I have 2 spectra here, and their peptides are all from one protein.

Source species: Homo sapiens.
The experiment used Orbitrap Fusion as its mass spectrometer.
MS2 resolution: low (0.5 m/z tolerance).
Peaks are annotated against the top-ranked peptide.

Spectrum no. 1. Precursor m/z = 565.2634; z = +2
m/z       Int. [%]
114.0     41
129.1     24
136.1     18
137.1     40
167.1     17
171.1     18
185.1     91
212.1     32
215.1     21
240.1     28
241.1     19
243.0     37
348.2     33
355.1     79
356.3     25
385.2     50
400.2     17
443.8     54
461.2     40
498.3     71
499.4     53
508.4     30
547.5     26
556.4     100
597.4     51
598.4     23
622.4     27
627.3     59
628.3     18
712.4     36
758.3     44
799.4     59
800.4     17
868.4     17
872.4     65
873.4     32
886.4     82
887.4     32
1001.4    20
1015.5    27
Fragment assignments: 185.1: y1+, 385.2: y3+, 498.3: y4+, 627.3: y5+, 758.3: y6+, 872.4: y7+, 1001.4: y8+, 167.1: y1-H2O+, 240.1: b2-H2O+, 355.1: b3-NH3+, 556.4: prec-H2O++, 356.3: b3-NH3+ M+1, 628.3: y5+ M+1, 873.4: y7+ M+1
Peptide: QENMELAER(+10)
ID confidence: 0.99

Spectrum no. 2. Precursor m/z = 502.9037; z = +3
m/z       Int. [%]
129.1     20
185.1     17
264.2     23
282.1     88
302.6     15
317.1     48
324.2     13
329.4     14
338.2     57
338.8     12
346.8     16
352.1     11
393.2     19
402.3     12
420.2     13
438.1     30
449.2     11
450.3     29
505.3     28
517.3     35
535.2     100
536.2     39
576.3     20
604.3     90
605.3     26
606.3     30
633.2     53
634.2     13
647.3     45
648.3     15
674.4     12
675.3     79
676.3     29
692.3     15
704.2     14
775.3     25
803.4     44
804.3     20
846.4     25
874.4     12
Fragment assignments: 185.1: y1+, 282.1: y2+, 449.2: y3+, 536.2: y4+, 633.2: y5+, 317.1: y5++, 704.2: y6+, 264.2: b2+, 393.2: b3+, 450.3: b4+, 604.3: b6+, 302.6: b6++, 675.3: b7+, 338.2: b7++, 803.4: b8+, 402.3: b8++, 874.4: b9+, 535.2: y5-H3PO4+, 606.3: y6-H3PO4+, 329.4: b7-H2O++, 576.3: a6+, 438.1: b9++ or y4-H3PO4+, 605.3: b6+ M+1, 634.2: y5+ M+1, 676.3: b7+ M+1, 804.3: b8+ M+1
Peptide: R(+10)PEGPGAQAPSS(ph)PR(+10)
ID confidence: 0.95

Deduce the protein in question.
Alpha-taxilin (TXLNA, P40222).

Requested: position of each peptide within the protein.
QENMELAER (300-308), RPEGPGAQAPSSPR (504-517).

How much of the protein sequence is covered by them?
The sequence coverage is 23 of 546 residues, equal to 4%.